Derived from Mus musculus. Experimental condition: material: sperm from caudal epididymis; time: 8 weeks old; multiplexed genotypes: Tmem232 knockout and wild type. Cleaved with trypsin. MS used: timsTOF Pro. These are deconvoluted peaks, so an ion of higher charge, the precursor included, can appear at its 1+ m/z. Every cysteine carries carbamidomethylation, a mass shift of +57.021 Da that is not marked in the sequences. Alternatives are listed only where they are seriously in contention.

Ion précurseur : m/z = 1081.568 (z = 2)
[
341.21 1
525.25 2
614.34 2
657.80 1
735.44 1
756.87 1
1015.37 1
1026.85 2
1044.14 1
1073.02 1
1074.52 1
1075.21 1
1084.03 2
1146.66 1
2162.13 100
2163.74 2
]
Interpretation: (pyro)-QGILLDGDKDEFLLQVFTK, 0.60 or anything else, 0.40
Precursor neutral mass: 2161.121 Da
Peak annotations:
y6 735.44
parent 2162.13